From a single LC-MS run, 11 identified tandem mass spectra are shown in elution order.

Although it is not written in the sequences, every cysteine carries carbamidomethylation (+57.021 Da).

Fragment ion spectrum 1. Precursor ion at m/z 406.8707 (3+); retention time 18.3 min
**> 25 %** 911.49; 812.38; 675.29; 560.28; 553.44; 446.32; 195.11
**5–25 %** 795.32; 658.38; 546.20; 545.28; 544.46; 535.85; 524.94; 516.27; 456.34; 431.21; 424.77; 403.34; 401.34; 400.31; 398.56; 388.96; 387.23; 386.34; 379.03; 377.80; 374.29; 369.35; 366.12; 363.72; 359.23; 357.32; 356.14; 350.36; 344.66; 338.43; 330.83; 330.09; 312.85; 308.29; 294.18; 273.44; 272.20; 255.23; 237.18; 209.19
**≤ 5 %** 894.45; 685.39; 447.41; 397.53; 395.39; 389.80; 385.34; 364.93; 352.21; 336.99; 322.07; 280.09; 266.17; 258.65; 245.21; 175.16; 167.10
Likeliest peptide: IGHVHDNSSPR
Est. probability: 99%
Mods: none
Chemical formula: C50H79N19O17
Precursor error: +0.1 ppm
Cleavages seen: 10 of 10
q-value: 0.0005
Observed mass: 1217.590 Da
Peaks accounted for:
y1: 175.16
y2: 272.20
b3: 308.29
y9+++: 350.36
y3: 359.23
y10+++: 369.35
b7++: 387.23
y4: 446.32
y4 M+1: 447.41
y8++: 456.34
y9++: 524.94
b5 or y10-H2O++: 544.46
y10++: 553.44
y5: 560.28
y6: 675.29
y7: 812.38
y8-NH3: 894.45
y8: 911.49

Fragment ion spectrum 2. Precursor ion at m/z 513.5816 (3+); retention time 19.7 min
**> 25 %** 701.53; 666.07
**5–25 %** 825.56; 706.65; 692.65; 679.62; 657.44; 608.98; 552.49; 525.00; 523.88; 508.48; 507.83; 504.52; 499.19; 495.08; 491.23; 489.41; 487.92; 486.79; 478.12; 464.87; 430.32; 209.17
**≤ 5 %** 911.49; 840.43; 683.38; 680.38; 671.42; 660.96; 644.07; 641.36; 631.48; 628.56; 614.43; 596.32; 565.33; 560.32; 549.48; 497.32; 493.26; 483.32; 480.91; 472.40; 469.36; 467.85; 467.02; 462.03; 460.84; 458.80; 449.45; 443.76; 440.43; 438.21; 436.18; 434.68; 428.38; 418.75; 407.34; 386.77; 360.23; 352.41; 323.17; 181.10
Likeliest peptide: HANIEDRPDNTTR
Est. probability: 99%
Mods: none
Chemical formula: C61H99N23O24
Precursor error: -0.2 ppm
Cleavages seen: 8 of 12
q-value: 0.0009
Observed mass: 1537.723 Da
Peaks accounted for:
a2: 181.10
b2: 209.17
b3: 323.17
b7++: 418.75
y7++: 430.32
b4: 436.18
y4: 491.23
prec-H2O+++: 507.83
b9++: 525.00
y9++: 552.49
b5: 565.33
y10++: 608.98
y11++: 666.07
y12++: 701.53

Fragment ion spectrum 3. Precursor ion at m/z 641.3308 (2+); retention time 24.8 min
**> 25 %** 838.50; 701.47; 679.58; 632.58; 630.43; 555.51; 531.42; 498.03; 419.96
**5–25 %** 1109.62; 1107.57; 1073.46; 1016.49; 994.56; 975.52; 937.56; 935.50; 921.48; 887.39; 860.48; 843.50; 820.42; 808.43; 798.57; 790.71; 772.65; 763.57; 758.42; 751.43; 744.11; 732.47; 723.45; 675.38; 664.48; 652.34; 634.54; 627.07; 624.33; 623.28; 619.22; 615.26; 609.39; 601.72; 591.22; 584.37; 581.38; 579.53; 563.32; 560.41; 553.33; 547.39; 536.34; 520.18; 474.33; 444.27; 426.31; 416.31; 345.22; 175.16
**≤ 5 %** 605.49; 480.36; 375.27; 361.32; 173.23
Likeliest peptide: TADGVHAVGLADR
Est. probability: 99%
Mods: none
Chemical formula: C53H88N18O19
Precursor error: -0.2 ppm
Cleavages seen: 10 of 12
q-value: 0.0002
Observed mass: 1280.647 Da
Peaks accounted for:
b2: 173.23
y1: 175.16
b4: 345.22
y3: 361.32
a5: 416.31
y8++: 419.96
b5-H2O: 426.31
b5: 444.27
y4: 474.33
y10++: 498.03
y5: 531.42
a6: 553.33
y11++: 555.51
b6-H2O: 563.32
b6: 581.38
y6: 630.43
prec-H2O++: 632.58
b7: 652.34
y7: 701.47
a8: 723.45
b8: 751.43
b9: 808.43
y8-H2O: 820.42
y8: 838.50
b10: 921.48
y9: 937.56
b11-NH3: 975.52
y10: 994.56
b12: 1107.57
y11: 1109.62

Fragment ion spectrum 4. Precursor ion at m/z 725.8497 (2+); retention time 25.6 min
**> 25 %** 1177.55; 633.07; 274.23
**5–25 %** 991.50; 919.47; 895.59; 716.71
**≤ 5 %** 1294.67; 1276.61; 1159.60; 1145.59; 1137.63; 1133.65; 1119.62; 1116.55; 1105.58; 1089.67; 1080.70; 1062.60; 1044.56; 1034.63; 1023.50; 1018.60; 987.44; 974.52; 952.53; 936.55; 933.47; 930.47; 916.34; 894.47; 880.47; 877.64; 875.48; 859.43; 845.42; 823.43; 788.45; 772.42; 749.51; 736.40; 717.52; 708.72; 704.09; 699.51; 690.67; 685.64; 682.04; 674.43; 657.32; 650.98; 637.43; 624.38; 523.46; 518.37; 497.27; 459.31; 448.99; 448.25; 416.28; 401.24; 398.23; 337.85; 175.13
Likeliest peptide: ADQTVFDREDVR
Est. probability: 99%
Mods: none
Chemical formula: C60H95N19O23
Precursor error: +0.0 ppm
Cleavages seen: 7 of 11
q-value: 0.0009
Observed mass: 1449.685 Da
Peaks accounted for:
y1: 175.13
y2: 274.23
b4-H2O: 398.23
b4: 416.28
y10++: 633.07
y5: 674.43
y6-NH3: 772.42
y7-NH3: 919.47
b8: 933.47
y8-NH3: 1018.60
b9-H2O: 1044.56
b9: 1062.60
y9-NH3: 1119.62
b10-H2O: 1159.60
b10: 1177.55
b11: 1276.61

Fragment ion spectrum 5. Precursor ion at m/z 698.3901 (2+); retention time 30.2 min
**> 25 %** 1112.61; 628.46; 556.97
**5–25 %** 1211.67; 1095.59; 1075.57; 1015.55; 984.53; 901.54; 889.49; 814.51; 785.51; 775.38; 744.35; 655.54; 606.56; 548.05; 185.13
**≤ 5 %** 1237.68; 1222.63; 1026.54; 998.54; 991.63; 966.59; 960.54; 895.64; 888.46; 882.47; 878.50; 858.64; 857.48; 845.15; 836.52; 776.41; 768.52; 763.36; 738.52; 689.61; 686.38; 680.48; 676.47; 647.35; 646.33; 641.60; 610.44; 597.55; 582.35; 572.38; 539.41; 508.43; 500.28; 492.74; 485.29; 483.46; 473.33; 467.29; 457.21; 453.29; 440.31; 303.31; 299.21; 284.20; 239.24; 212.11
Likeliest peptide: LAVPNSWPVERK
Est. probability: 99%
Mods: none
Chemical formula: C64H102N18O17
Precursor error: -1.0 ppm
Cleavages seen: 7 of 11
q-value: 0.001
Observed mass: 1394.766 Da
Peaks accounted for:
b2: 185.13
b3: 284.20
y2: 303.31
a5: 467.29
y8++: 508.43
y9-H2O++: 548.05
y9++: 556.97
b6: 582.35
y10++: 606.56
y5-H2O: 610.44
y5: 628.46
b7: 768.52
y6: 814.51
y7: 901.54
y8-NH3: 998.54
y8: 1015.55
b10-H2O: 1075.57
y9-NH3: 1095.59
y9: 1112.61
y10: 1211.67

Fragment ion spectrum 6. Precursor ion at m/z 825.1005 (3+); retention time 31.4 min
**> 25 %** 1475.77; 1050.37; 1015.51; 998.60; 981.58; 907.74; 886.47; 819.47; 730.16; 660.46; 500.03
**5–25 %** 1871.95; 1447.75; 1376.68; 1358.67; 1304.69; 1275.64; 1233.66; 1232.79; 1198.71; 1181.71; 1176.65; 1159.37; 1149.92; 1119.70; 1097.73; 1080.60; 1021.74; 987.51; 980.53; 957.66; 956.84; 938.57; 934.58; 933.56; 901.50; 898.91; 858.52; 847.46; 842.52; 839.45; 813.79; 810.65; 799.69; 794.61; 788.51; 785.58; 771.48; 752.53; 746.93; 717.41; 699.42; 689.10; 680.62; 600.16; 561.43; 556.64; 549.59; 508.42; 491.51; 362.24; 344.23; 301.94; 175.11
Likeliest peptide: AFRGEVPEEPYTVPIGEAVTRR
Est. probability: 99%
Mods: none
Chemical formula: C110H173N31O34
Precursor error: +1.4 ppm
Cleavages seen: 14 of 21
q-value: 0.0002
Observed mass: 2472.280 Da
Peaks accounted for:
y1: 175.11
y5++: 301.94
y9++: 500.03
b9++: 508.42
y10++: 549.59
b10++: 556.64
b5: 561.43
y11++: 600.16
b6: 660.46
b12++: 689.10
y13++: 730.16
y20+++: 752.53
y7-NH3: 771.48
y14-H2O++: 785.58
y7: 788.51
y14++: 794.61
prec-H2O+++: 819.47
b8: 886.47
y8: 901.50
y16++: 907.74
y17++: 956.84
y9-H2O: 980.53
y9-NH3: 981.58
a9: 987.51
y9: 998.60
b9: 1015.51
y19++: 1050.37
y10-NH3: 1080.60
y10: 1097.73
b21++: 1149.92
y11-NH3: 1181.71
y11: 1198.71
b11: 1275.64
b12-H2O: 1358.67
b12: 1376.68
a13: 1447.75
b13: 1475.77
b17: 1871.95

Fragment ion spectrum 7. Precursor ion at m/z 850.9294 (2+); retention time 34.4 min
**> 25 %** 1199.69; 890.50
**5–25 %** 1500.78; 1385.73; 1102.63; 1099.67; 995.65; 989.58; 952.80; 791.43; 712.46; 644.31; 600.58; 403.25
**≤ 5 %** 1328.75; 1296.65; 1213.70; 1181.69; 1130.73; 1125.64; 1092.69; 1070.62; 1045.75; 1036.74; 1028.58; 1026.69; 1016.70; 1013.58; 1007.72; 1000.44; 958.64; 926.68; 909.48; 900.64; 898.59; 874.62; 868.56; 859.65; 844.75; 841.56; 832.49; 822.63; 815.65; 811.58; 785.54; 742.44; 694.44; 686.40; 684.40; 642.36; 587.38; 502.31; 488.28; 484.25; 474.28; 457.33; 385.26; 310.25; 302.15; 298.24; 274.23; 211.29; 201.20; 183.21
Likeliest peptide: VTDGEPLVVFRPADGE
Est. probability: 99%
Mods: none
Chemical formula: C75H117N19O26
Precursor error: +1.5 ppm
Cleavages seen: 10 of 15
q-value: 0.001
Observed mass: 1699.844 Da
Peaks accounted for:
b2-H2O: 183.21
b2: 201.20
b3-H2O: 298.24
y3-H2O: 302.15
a5: 474.28
b5-H2O: 484.25
y5: 488.28
b5: 502.31
y11++: 600.58
y6: 644.31
a7: 684.40
b7-H2O: 694.44
b7: 712.46
y7: 791.43
b8: 811.58
y8: 890.50
y9: 989.58
y10: 1102.63
y11-H2O: 1181.69
y11: 1199.69
b11: 1213.70
y12: 1328.75
y13: 1385.73
y14: 1500.78

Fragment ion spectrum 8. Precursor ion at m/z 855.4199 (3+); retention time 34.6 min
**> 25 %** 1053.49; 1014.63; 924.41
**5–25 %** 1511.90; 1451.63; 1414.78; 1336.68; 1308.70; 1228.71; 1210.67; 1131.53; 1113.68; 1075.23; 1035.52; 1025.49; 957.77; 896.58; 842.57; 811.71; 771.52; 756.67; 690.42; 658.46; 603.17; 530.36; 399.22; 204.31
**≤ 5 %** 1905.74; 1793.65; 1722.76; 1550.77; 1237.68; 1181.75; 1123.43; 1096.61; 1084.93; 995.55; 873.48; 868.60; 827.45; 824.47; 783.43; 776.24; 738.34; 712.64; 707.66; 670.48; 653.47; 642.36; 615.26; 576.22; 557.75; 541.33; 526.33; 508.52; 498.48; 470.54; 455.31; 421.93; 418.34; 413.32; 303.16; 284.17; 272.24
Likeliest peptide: MRDAESYAEPWDVGDALKGGIVGK
Est. probability: 99%
Mods: none
Chemical formula: C112H174N30O37S
Precursor error: +0.1 ppm
Cleavages seen: 15 of 23
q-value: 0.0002
Observed mass: 2563.238 Da
Peaks accounted for:
y2: 204.31
y3: 303.16
y4-NH3: 399.22
y9++: 421.93
y5-H2O: 455.31
y6: 530.36
b5: 603.17
y7: 658.46
b6: 690.42
y15++: 756.67
y8: 771.52
y23+++ or y16-H2O++: 811.71
y9-H2O: 824.47
y9: 842.57
b8: 924.41
y11: 1014.63
a9: 1025.49
b9-H2O: 1035.52
b9: 1053.49
b20++: 1075.23
y12: 1113.68
b21++: 1131.53
y13-H2O: 1210.67
y13: 1228.71
b11: 1336.68
y14: 1414.78
b12: 1451.63
y15: 1511.90
b13: 1550.77
b15: 1722.76
b16: 1793.65

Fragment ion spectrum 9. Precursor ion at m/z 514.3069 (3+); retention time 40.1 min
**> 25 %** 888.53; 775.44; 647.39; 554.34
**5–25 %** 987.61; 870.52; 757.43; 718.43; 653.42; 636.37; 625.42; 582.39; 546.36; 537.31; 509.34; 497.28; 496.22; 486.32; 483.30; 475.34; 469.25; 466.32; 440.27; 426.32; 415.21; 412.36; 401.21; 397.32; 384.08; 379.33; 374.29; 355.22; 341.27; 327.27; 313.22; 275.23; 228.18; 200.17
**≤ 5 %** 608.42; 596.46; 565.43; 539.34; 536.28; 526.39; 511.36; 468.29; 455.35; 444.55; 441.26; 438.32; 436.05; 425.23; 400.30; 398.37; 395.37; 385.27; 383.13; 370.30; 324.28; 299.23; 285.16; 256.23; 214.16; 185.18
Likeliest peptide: NLLAAAVIGATATVAGK
Est. probability: 99%
Mods: none
Chemical formula: C68H121N19O21
Precursor error: +0.3 ppm
Cleavages seen: 13 of 16
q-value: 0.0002
Observed mass: 1539.899 Da
Peaks accounted for:
a2: 200.17
b2: 228.18
y3: 275.23
a3: 313.22
b7++: 327.27
b3: 341.27
y4: 374.29
y9-H2O++: 379.33
b8++: 384.08
b4 or b9++: 412.36
a5: 455.35
b5-NH3: 466.32
y5: 475.34
b5: 483.30
a6: 526.39
b6-NH3: 537.31
y6: 546.36
b6: 554.34
y13++: 565.43
b7-NH3: 636.37
y7: 647.39
b7: 653.42
y8: 718.43
y9-H2O: 757.43
y9: 775.44
y10-H2O: 870.52
y10: 888.53
y11: 987.61

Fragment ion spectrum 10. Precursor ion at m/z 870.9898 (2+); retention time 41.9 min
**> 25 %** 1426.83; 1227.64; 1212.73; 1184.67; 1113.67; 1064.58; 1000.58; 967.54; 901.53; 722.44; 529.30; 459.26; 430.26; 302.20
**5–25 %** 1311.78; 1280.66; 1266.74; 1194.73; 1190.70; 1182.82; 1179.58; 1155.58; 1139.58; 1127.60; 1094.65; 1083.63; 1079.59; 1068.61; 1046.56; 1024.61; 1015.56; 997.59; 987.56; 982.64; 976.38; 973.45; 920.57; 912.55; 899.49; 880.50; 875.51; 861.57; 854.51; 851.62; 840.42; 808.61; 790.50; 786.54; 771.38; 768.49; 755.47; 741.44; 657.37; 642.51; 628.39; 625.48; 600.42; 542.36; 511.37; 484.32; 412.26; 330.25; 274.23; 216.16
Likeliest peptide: SGAVDVVIVDSVAALTPK
Est. probability: 99%
Mods: none
Chemical formula: C77H133N19O26
Precursor error: -1.1 ppm
Cleavages seen: 9 of 17
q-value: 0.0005
Observed mass: 1739.965 Da
Peaks accounted for:
b3: 216.16
b5-H2O: 412.26
b5: 430.26
y5-H2O or b6-H2O: 511.37
b6 or y5: 529.30
y6: 600.42
b7: 628.39
b8: 741.44
y8-H2O: 768.49
y8: 786.54
b9: 840.42
y9: 901.53
y10: 1000.58
b11-H2O: 1024.61
y11: 1113.67
a13: 1184.67
y12-H2O or b13-H2O: 1194.73
y12: 1212.73
y13: 1311.78
y14: 1426.83

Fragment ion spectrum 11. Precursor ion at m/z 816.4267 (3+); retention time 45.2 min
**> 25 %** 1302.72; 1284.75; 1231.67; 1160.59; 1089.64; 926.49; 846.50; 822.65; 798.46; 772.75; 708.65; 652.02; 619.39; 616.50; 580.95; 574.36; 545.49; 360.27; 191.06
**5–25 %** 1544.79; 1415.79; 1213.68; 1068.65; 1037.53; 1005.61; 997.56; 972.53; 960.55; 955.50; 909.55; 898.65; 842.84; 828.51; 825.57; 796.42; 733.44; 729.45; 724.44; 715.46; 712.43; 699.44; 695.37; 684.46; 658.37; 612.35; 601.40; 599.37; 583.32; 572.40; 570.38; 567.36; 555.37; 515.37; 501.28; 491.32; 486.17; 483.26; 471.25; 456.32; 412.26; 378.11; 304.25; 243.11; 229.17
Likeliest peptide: YTILQGGINEAAAIEVATATGVIDG
Est. probability: 99%
Mods: none
Chemical formula: C107H175N27O38
Precursor error: -0.4 ppm
Cleavages seen: 14 of 24
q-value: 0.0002
Observed mass: 2446.258 Da
Peaks accounted for:
y2: 191.06
y3: 304.25
b3-H2O: 360.27
b3: 378.11
b4: 491.32
b10++: 545.49
b11++: 580.95
b5-H2O: 601.40
b12++: 616.50
b5: 619.39
b13++: 652.02
b6-H2O: 658.37
b14-H2O++: 699.44
b14++: 708.65
b7-H2O or y8-H2O: 715.46
y8 or b7: 733.44
b15++: 772.75
b16++: 822.65
b8-H2O: 828.51
b8: 846.50
b9: 960.55
b10: 1089.64
b11: 1160.59
b12-H2O: 1213.68
b12: 1231.67
b13: 1302.72
b14: 1415.79
b15: 1544.79

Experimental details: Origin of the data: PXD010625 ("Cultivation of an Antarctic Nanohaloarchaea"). Digestion of the proteins employed trypsin. Instrument | Orbitrap Fusion Lumos. Low-resolution MS/MS; allow 0.5 m/z on fragment masses.